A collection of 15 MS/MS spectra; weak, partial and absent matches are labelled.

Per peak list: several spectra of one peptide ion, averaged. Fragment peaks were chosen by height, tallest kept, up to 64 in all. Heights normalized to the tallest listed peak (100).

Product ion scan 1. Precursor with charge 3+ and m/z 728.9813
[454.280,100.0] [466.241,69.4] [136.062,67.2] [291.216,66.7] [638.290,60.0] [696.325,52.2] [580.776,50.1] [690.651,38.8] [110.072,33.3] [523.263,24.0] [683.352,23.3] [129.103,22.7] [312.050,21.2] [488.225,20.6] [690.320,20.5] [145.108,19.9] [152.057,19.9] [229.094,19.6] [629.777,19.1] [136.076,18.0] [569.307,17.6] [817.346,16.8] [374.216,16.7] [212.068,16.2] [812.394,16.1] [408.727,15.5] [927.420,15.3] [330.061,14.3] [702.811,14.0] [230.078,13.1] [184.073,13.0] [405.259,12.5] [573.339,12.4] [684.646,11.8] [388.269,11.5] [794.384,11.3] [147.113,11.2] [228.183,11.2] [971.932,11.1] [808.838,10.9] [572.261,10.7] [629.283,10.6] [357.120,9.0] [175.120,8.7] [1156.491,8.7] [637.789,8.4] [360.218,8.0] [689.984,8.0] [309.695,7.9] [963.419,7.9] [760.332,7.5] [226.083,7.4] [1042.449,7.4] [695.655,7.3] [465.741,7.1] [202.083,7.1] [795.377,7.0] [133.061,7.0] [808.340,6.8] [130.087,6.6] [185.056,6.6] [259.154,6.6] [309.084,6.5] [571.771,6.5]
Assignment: (itraq4)-SK(itraq4)NES(ph)DNDDENDYK(itraq4) [firm, 98%]
Matched intensity: 54%
Assignments: 454.28 y2, 466.24 b6-H3PO4^2, 291.22 y1, 638.29 b9-H3PO4^2, 696.33 p-H3PO4^3, 580.78 b8-H3PO4^2, 523.26 b7-H3PO4^2, 683.35 y4, 145.11 tag ion, 136.08 imm. Y, 569.31 y3, 817.35 b12-H3PO4^2, 374.22 b4^2, 812.39 y5, 408.73 b5-H3PO4^2, 927.42 y6, 702.81 b10-H3PO4^2, 230.08 internal DN, 794.38 y5-H2O, 1156.49 y8, 309.70 b3^2, 1042.45 y7, 202.08 internal DN-CO, 795.38 y5-H2O isotope

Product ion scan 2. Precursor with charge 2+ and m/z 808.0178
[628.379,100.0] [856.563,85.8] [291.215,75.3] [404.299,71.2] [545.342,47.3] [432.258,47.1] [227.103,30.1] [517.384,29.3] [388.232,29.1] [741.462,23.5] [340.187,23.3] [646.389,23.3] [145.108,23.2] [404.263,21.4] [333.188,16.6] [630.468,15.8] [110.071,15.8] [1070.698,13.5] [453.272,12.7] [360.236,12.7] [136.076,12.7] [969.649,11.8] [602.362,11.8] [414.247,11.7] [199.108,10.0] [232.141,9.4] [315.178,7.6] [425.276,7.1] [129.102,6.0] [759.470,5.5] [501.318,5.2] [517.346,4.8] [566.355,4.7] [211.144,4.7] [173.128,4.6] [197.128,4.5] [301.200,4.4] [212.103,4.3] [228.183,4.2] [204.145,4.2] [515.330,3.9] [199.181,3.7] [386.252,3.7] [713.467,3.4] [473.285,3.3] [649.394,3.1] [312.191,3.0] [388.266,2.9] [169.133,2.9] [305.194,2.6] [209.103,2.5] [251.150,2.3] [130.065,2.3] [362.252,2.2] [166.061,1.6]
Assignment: (itraq4)-STVLTIPEIIIK(itraq4) [firm, 99%]
Matched intensity: 83%
Assignments: 628.38 b5-H2O, 856.56 y6, 291.22 y1, 404.30 y2, 545.34 b4, 432.26 b3, 227.10 internal PE, 517.38 y3, 741.46 b6-H2O, 340.19 internal IPE, 646.39 b5, 145.11 tag ion, 404.26 a3, 333.19 b2, 630.47 y4, 1070.70 y8, 453.27 internal IPEI, 969.65 y7, 414.25 b3-H2O, 199.11 internal PE-CO, 232.14 b1, 315.18 b2-H2O, 425.28 internal LTIP, 759.47 b6, 517.35 a4, 566.36 internal PEIII, 211.14 internal IP, 204.15 a1, 312.19 internal TIP, 305.19 a2

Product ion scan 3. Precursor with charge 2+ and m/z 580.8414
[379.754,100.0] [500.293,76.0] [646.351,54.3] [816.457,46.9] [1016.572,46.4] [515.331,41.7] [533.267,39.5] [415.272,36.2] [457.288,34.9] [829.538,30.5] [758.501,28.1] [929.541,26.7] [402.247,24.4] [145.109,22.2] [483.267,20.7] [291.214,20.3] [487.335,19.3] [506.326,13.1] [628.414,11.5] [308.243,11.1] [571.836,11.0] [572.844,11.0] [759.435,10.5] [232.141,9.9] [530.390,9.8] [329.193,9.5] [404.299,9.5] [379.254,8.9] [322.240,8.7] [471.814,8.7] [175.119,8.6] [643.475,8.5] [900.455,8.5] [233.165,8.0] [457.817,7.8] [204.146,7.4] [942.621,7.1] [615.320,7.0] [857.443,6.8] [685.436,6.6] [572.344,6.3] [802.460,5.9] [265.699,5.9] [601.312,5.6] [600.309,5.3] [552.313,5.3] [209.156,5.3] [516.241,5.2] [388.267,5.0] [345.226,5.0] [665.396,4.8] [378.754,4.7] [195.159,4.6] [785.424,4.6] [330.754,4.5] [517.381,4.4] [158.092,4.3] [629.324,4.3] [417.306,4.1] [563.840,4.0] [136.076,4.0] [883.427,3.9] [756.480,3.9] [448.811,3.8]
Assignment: (itraq4)-SIGIIGATER [firm, 99%]
Matched intensity: 37%
Assignments: 646.35 y6, 816.46 y8, 515.33 b4, 533.27 y5, 929.54 y9, 402.25 b3, 145.11 tag ion, 487.34 a4, 628.41 b5, 571.84 p-H2O^2, 759.44 y7, 232.14 b1, 175.12 y1, 204.15 a1, 685.44 b6, 572.34 p-H2O^2 isotope, 516.24 y5-NH3, 345.23 b2, 158.09 y1-NH3, 629.32 y6-NH3, 756.48 b7

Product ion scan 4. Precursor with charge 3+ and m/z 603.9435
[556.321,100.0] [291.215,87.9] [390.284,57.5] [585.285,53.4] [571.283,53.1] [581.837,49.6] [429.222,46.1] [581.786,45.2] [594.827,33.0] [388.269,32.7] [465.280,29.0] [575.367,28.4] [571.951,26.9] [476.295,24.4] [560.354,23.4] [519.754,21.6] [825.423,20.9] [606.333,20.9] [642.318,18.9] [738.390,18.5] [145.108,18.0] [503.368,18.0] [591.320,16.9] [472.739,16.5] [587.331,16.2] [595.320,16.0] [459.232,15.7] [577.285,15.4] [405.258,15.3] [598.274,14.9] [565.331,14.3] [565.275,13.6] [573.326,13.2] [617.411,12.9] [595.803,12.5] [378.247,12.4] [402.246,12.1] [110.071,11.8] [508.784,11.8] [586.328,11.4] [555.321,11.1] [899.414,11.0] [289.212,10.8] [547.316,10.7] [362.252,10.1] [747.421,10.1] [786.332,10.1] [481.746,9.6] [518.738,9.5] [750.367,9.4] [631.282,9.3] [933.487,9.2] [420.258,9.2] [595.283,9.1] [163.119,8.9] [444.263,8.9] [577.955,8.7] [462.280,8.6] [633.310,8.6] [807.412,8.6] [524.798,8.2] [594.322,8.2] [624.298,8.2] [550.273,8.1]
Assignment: (itraq4)-SNT(ph)PSHHSFDNAK(itraq4) [fair, 70%] / (itraq4)-S(ph)NTPSHHSFDNAK(itraq4) [speculative, 25%]
The fragments leave the site open.
Assignments (top candidate): 291.22 y1, 571.28 p-H3PO4^3, 429.22 b3-H3PO4, 476.30 y3, 825.42 y6, 642.32 y10^2, 738.39 y5, 145.11 tag ion, 591.32 y4, 472.74 y7-H2O^2, 598.27 p-NH3^3, 110.07 imm. H, 362.25 y2, 481.75 y7^2, 750.37 b6-H3PO4, 633.31 y10-H2O^2, 807.41 y6-H2O, 550.27 y8^2

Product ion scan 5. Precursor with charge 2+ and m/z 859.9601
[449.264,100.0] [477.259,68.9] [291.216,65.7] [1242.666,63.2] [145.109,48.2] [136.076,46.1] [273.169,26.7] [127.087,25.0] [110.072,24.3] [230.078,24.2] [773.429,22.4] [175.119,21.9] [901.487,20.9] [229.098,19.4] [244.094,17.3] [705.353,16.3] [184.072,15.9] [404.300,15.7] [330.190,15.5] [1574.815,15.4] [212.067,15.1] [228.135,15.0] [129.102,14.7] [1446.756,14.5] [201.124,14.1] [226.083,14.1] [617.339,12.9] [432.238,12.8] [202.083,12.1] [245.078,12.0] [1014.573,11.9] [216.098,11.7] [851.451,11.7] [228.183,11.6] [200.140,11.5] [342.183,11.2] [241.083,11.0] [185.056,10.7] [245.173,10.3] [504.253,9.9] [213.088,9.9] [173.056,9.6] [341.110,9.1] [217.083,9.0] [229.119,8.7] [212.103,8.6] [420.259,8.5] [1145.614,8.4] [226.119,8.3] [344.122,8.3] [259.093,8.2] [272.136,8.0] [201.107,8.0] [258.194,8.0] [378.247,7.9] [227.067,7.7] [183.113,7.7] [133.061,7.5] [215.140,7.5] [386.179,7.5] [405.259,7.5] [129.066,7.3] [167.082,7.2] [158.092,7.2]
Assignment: (itraq4)-QGFPMIQGVLTNNR [firm, 99%]
Matched intensity: 50%
Assignments: 449.26 a3, 477.26 b3, 1242.67 y11, 145.11 tag ion, 273.17 b1, 773.43 y7, 175.12 y1, 901.49 y8, 229.10 internal PM, 705.35 b5, 330.19 b2, 1446.76 y13, 617.34 y5, 1014.57 y9, 216.10 internal TN, 851.45 p-NH3^2, 342.18 internal PMI, 245.17 a1, 504.25 y4, 1145.61 y10, 272.14 y2-NH3, 201.11 internal PM-CO, 215.14 internal LT, 386.18 y3-NH3, 158.09 y1-NH3

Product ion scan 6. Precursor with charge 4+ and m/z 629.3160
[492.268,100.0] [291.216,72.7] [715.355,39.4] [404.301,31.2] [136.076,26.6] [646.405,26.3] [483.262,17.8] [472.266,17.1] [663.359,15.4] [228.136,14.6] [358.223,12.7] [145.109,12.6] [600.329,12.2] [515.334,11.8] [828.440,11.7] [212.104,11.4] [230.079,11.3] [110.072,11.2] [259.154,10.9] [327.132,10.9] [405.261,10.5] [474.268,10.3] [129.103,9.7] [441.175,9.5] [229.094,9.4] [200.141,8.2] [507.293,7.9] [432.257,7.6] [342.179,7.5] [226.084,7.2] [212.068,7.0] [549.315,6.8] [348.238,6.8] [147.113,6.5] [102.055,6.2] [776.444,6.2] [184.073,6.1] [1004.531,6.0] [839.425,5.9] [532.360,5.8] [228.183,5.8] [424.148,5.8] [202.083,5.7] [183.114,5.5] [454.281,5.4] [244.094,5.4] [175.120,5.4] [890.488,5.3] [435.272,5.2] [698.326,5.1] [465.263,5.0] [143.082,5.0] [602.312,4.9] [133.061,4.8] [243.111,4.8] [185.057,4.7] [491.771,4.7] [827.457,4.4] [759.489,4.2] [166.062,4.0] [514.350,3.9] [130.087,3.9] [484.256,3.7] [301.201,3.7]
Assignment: (itraq4)-NVNENLNGDSNPNDNINQLK(itraq4) [firm, 99%]
Matched intensity: 42%
Assignments: 291.22 y1, 715.36 b5, 404.30 y2, 646.41 y4, 472.27 b3, 358.22 b2, 145.11 tag ion, 600.33 y9^2, 515.33 y3-NH3, 828.44 b6, 259.15 b1, 327.13 internal PND, 441.18 internal NPND, 342.18 internal NLN, 102.06 imm. E, 532.36 y3, 698.33 b5-NH3, 759.49 y5, 514.35 y3-H2O

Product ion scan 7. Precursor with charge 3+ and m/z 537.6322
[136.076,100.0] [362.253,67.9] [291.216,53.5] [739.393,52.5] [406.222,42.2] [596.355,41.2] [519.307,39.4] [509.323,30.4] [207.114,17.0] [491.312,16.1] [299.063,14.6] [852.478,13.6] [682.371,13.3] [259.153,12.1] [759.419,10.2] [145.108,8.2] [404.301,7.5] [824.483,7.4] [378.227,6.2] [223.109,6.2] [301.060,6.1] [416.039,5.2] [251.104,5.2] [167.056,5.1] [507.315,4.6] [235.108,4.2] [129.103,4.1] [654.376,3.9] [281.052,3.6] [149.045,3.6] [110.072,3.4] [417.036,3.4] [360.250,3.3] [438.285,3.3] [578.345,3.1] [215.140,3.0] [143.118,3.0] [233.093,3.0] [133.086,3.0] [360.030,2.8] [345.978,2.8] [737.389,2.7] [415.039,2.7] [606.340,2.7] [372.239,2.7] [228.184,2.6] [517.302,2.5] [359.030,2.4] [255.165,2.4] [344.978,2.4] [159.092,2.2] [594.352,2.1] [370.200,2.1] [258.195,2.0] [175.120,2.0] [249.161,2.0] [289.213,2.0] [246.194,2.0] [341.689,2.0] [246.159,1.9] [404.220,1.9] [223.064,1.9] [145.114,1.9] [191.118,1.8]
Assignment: (itraq4)-NFIYGLYSFAK(itraq4) [firm, 99%]
Matched intensity: 81%
Assignments: 136.08 imm. Y, 362.25 y2, 291.22 y1, 739.39 b5, 406.22 b2, 596.36 y4, 519.31 b3, 509.32 y3, 207.11 internal SF-CO, 491.31 a3, 852.48 b6, 682.37 b4, 259.15 b1, 759.42 y5, 145.11 tag ion, 824.48 a6, 378.23 a2, 223.11 internal YS-CO, 251.10 internal YS, 235.11 internal SF, 654.38 a4, 578.35 y4-H2O, 233.09 internal YS-H2O, 255.17 y3^2

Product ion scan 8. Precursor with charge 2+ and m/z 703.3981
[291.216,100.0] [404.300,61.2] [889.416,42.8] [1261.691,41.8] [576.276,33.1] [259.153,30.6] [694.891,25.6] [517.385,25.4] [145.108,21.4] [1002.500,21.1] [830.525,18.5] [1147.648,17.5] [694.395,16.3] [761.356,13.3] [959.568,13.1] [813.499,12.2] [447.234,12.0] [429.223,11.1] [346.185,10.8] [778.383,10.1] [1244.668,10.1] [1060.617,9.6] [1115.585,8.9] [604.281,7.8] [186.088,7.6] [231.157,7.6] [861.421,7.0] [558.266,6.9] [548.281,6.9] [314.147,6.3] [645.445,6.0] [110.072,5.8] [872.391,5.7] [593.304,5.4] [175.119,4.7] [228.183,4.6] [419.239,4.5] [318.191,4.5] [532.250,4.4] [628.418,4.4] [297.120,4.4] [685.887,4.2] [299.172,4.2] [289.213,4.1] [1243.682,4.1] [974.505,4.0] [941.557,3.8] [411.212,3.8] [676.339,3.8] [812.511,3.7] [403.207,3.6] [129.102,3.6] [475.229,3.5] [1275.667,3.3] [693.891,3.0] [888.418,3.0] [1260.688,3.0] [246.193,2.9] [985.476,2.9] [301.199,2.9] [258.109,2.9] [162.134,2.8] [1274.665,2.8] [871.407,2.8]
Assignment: (itraq4)-NSTEQGQIIK(itraq4) [firm, 99%]
Matched intensity: 79%
Assignments: 291.22 y1, 404.30 y2, 889.42 b7, 576.28 b4, 259.15 b1, 694.89 p-NH3^2, 517.39 y3, 145.11 tag ion, 1002.50 b8, 830.53 y6, 1147.65 y9, 694.40 p-H2O^2, 761.36 b6, 959.57 y7, 813.50 y6-NH3, 447.23 b3, 429.22 b3-H2O, 346.19 b2, 1060.62 y8, 1115.59 b9, 186.09 internal QG, 231.16 a1, 861.42 a7, 558.27 b4-H2O, 548.28 a4, 314.15 internal QGQ, 645.45 y4, 872.39 b7-NH3, 419.24 a3, 318.19 a2, 628.42 y4-NH3, 299.17 internal GQI, 974.51 a8, 941.56 y7-H2O, 985.48 b8-NH3, 258.11 internal EQ, 871.41 b7-H2O

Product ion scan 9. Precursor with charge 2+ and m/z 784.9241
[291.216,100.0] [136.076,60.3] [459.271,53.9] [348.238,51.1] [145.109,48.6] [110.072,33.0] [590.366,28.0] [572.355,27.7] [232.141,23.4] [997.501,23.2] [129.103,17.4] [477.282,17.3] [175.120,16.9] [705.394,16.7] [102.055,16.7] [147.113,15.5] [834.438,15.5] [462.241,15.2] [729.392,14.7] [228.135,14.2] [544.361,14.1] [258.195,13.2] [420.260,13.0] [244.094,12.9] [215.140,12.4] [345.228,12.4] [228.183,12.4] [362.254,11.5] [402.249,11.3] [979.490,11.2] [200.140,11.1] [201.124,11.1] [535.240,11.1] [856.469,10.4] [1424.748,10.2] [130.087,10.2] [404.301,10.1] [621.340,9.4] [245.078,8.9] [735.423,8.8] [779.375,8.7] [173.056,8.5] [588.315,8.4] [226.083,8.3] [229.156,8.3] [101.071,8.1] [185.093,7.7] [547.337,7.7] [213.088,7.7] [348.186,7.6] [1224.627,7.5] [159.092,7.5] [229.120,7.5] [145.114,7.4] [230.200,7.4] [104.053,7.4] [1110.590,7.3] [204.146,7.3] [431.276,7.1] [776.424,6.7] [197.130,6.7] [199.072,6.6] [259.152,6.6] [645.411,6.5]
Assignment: (itraq4)-SLNLYEDLEGK(itraq4) [firm, 99%]
Matched intensity: 60%
Assignments: 291.22 y1, 136.08 imm. Y, 459.27 b3, 348.24 y2, 145.11 tag ion, 590.37 y4, 572.36 b4, 232.14 b1, 997.50 y7, 477.28 y3, 705.39 y5, 102.06 imm. E, 834.44 y6, 228.14 internal LN, 544.36 a4, 345.23 b2, 979.49 b7, 200.14 internal LN-CO, 201.12 internal DL-CO, 245.08 internal ED, 735.42 b5, 1224.63 y9, 229.12 internal DL, 1110.59 y8, 204.15 a1, 431.28 a3

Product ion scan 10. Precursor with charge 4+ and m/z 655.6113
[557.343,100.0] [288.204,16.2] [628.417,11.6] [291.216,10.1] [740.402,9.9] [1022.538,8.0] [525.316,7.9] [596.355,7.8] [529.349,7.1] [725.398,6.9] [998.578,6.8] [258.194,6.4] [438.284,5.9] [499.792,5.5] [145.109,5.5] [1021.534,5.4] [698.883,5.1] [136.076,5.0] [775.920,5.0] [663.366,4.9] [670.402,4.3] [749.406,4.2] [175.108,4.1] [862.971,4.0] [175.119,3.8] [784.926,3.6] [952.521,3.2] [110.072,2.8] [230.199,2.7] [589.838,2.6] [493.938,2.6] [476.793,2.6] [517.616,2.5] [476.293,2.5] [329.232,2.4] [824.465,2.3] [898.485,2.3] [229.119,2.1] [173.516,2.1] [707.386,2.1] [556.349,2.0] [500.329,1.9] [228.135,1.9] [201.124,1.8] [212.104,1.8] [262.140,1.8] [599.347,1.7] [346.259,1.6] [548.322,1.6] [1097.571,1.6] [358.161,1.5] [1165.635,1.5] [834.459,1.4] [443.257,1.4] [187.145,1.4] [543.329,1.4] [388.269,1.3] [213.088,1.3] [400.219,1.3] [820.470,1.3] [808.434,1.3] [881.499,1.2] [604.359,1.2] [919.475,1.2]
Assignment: (itraq4)-RLAPITSDPTEATAVGAVEASFK(itraq4) [firm, 99%]
Matched intensity: 33%
Assignments: 291.22 y1, 740.40 b13-H2O^2, 525.32 y3, 596.36 y4, 725.40 y5, 998.58 b8, 438.28 y2, 499.79 b8^2, 145.11 tag ion, 698.88 b12^2, 775.92 b14-H2O^2, 663.37 b11^2, 749.41 b13^2, 862.97 b16^2, 784.93 b14^2, 952.52 y8, 589.84 b10-H2O^2, 824.47 y6, 898.49 b17^2, 707.39 y5-H2O, 228.14 internal AVG, 548.32 b9^2, 834.46 b15^2

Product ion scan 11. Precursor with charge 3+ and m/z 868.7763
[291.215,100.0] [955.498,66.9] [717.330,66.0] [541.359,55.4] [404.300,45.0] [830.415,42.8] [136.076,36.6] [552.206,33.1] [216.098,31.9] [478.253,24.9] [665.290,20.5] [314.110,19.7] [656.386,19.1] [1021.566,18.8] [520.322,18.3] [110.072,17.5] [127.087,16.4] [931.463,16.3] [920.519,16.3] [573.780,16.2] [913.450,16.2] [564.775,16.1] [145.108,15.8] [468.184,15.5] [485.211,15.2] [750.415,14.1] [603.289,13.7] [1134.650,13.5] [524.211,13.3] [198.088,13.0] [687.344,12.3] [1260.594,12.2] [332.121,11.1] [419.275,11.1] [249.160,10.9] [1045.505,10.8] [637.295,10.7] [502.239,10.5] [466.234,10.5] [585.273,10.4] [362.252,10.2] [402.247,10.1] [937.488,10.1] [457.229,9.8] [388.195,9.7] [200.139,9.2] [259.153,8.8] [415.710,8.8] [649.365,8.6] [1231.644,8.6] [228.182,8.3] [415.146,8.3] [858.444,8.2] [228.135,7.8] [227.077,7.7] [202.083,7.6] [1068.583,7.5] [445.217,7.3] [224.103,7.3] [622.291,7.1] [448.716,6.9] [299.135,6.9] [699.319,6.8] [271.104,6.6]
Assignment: (itraq4)-NEGGTNLTNTNIYIPSDDHIK(itraq4) [firm, 99%]
Matched intensity: 69%
Assignments: 291.22 y1, 955.50 y7, 717.33 b6, 541.36 y3, 404.30 y2, 830.42 b7, 136.08 imm. Y, 552.21 internal PSDDH, 216.10 internal TN, 478.25 y7^2, 665.29 internal PSDDHI, 656.39 y4, 110.07 imm. H, 931.46 b8, 913.45 b8-H2O, 145.11 tag ion, 485.21 b4-NH3, 603.29 b5, 198.09 internal TN-H2O, 1260.59 b11, 1045.51 b9, 502.24 b4, 585.27 b5-H2O, 937.49 y7-H2O, 388.20 b2, 200.14 internal NL-CO, 259.15 b1, 1231.64 y9, 415.15 internal PSDD, 858.44 y6, 228.14 internal NL, 1068.58 y8, 445.22 b3, 699.32 b6-H2O

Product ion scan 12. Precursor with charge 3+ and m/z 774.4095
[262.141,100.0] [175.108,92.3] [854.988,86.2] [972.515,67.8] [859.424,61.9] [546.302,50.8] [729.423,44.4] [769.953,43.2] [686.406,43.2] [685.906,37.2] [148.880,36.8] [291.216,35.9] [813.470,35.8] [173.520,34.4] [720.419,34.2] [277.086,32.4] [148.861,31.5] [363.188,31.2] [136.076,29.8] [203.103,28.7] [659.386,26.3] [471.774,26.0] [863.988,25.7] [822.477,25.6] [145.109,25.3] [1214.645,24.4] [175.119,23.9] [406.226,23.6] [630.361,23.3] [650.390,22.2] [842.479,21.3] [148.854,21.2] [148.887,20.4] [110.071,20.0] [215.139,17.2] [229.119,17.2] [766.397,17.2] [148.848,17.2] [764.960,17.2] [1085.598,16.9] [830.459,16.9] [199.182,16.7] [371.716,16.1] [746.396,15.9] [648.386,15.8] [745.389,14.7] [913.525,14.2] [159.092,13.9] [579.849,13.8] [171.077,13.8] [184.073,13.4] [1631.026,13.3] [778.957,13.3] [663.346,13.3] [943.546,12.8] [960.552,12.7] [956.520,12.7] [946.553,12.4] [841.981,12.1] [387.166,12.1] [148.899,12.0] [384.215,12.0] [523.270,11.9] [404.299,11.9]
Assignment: (itraq4)-SLSNITSIM(ox)ELINDNDILR [firm, 99%]
Matched intensity: 20%
Assignments: 972.52 y8, 859.42 y7, 546.30 b4, 659.39 b5, 145.11 tag ion, 1214.65 y10, 175.12 y1, 630.36 y5, 1085.60 y9, 745.39 y6, 960.55 b8

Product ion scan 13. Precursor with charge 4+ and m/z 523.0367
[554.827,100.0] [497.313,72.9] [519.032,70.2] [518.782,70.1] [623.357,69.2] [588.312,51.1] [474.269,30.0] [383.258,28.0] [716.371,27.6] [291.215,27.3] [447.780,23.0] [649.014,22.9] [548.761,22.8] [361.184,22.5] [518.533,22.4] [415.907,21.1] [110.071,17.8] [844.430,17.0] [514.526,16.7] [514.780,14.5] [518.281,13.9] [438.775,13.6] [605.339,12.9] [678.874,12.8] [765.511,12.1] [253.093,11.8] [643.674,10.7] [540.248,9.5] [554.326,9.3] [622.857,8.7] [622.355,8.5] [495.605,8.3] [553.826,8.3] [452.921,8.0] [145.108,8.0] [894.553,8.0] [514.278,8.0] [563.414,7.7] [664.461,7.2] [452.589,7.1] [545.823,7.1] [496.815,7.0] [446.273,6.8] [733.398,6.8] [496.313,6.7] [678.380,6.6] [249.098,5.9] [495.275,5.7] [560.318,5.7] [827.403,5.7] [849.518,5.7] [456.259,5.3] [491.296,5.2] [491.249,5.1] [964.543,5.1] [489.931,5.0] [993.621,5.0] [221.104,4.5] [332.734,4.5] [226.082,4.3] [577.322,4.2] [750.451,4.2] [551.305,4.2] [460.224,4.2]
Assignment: (itraq4)-SELNQQHDVETTK(itraq4)K(itraq4) [firm, 99%]
Matched intensity: 78%
Assignments: 554.83 y7^2, 497.31 y6^2, 519.03 p-NH3^4 isotope, 518.78 p-NH3^4, 623.36 y8^2, 588.31 b4, 474.27 b3, 383.26 y4^2, 716.37 b5, 291.22 y1, 447.78 y5^2, 548.76 b8^2, 361.18 b2, 518.53 p-H2O^4, 415.91 y8^3, 110.07 imm. H, 844.43 b6, 438.78 y5-H2O^2, 678.87 y9-NH3^2, 765.51 y4, 253.09 internal HD, 540.25 b8-NH3^2, 145.11 tag ion, 894.55 y5, 563.41 y2, 664.46 y3, 545.82 y7-H2O^2, 446.27 a3, 678.38 y9-H2O^2, 560.32 a4, 827.40 b6-NH3, 456.26 b3-H2O, 491.25 b7^2, 993.62 y6, 332.73 y3^2

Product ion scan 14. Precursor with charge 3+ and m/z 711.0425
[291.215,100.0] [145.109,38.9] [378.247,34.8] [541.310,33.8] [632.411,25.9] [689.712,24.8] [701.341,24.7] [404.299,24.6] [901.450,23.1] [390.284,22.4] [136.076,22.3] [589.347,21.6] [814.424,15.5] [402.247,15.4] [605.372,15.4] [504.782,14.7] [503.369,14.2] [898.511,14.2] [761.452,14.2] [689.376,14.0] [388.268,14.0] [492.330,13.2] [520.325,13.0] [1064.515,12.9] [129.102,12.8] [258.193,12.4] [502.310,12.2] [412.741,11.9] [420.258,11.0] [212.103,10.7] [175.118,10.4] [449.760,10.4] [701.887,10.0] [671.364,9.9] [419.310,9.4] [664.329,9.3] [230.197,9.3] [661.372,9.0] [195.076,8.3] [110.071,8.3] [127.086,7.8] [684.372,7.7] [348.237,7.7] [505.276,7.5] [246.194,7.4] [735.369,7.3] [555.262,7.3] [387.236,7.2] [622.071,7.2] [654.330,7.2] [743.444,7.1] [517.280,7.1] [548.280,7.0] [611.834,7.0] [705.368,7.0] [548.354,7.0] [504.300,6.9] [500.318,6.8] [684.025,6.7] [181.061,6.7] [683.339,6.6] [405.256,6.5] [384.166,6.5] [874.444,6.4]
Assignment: (itraq4)-M(ox)VLC(cam)AVGDVQHEEIVK(itraq4) [firm, 99%]
Matched intensity: 41%
Assignments: 291.22 y1, 145.11 tag ion, 632.41 y4, 689.71 p-CH4SO^3, 390.28 y2, 814.42 y13^2, 504.78 y7-H2O^2, 503.37 y3, 898.51 y6, 761.45 y5, 449.76 y6^2, 671.36 b5-CH4SO, 664.33 b4, 110.07 imm. H, 505.28 y7-NH3^2, 735.37 b5, 743.44 y5-H2O, 611.83 y9-H2O^2, 705.37 p-NH3^3, 504.30 b3

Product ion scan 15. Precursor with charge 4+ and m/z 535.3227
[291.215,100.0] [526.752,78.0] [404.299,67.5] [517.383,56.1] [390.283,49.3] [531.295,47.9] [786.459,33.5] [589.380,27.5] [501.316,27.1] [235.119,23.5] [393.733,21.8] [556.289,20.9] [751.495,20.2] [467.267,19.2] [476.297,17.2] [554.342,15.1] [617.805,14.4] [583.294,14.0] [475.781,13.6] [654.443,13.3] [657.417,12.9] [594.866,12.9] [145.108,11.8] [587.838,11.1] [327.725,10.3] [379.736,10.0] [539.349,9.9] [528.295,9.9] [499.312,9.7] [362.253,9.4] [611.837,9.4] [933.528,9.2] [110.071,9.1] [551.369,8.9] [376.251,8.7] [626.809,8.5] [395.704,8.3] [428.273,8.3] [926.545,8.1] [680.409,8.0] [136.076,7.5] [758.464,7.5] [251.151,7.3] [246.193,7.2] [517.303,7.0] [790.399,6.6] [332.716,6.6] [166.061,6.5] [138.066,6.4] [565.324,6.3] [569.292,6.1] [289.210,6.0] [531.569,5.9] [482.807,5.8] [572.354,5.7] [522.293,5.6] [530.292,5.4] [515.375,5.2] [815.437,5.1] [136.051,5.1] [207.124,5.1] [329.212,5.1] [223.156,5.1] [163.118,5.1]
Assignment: (itraq4)-RVLSGEFQIVNPHLLK(itraq4) [firm, 99%]
Matched intensity: 53%
Assignments: 291.22 y1, 404.30 y2, 517.38 y3, 531.30 b8^2, 786.46 b6, 235.12 internal PH, 393.73 b6^2, 751.50 y5, 467.27 b7^2, 654.44 y4, 657.42 b5, 594.87 y9-NH3^2, 145.11 tag ion, 587.84 b9^2, 327.73 y4^2, 539.35 y8^2, 933.53 b7, 110.07 imm. H, 376.25 y5^2, 758.46 a6, 251.15 internal HL, 482.81 y7^2, 522.29 b8-H2O^2, 207.12 internal PH-CO, 329.21 b5^2, 223.16 internal HL-CO

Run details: The biological source of the sample is Plasmodium falciparum. Fragmentation | HCD.